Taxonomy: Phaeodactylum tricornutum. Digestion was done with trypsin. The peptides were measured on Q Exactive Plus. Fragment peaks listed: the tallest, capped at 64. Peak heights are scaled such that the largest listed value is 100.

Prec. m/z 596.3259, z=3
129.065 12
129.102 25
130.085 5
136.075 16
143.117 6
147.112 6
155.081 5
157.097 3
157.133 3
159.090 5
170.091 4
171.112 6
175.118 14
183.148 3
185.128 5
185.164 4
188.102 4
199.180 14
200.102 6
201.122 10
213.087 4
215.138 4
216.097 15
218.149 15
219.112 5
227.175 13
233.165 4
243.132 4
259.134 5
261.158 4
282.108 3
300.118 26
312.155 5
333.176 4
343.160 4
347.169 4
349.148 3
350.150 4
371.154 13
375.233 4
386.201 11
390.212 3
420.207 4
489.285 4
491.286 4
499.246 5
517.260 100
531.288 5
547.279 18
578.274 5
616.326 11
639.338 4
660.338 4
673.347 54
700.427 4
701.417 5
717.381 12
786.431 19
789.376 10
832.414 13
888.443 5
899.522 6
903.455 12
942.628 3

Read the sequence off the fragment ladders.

The precursor at m/z 596.3259, charge 3+, has a neutral mass of 1785.956 Da.

From a start of water plus a proton (19.018), the y ions read from the C-terminal end:
y1 147.112: +128.094 = K
y2 218.149: +71.037 = A
y3 333.176: +115.027 = D
y4 420.207: +87.031 = S
y5 517.260: +97.053 = P
y6 616.326: +99.066 = V
y7 673.347: +57.021 = G
y8 786.431: +113.084 = L/I
y9 899.522: +113.091 = L/I
Step from the final y ion to the whole peptide (MH+): 887.44 = a gap of unknown composition

The b series goes from the N-terminus, and its starting value is a proton (1.007):
b? 129.065: +128.058 = a gap that fits Q, or A + G (order open)
b? 200.102: +71.037 = A
b? 347.169: +147.067 = F
b? 531.288: +184.119 = a gap that fits A + L/I (order open)
b? 660.338: +129.050 = E
b? 789.376: +129.038 = E
b? 888.443: +99.067 = V

Together the steps give [128.058]AF[184.119]EEVLLGVPSDAK, with each open stretch written as its mass. Read L as L or I.

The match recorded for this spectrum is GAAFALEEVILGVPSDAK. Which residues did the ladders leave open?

GA accounts for the 128.058 gap (calc. 128.059).
AL accounts for the 184.119 gap (calc. 184.121).
The peptide's calculated mass is 1785.951 Da.

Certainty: 0.99
Fragment matches: y1 at 147.112, y2 at 218.149, y3 at 333.176, y4 at 420.207, y5 at 517.260, y5^2 at 259.134, y6 at 616.326, y7 at 673.347, y8 at 786.431, y9 at 899.522, b2 at 129.065, b3 at 200.102, b4 at 347.169, b6 at 531.288, b7 at 660.338, b8 at 789.376, b9 at 888.443, y1-H2O at 129.102, y1-NH3 at 130.085, y2-NH3 at 201.122, y5-H2O at 499.246, y10-NH3^2 at 491.286, int LG-CO at 143.117, int GV at 157.097, int AL-CO at 157.133, int LG at 171.112, int AL at 185.128, int IL-CO at 199.180, int LE-CO at 215.138, int AF at 219.112, int IL at 227.175, int LE at 243.132, int PSD-H2O at 282.108, int PSD at 300.118, int PSDA at 371.154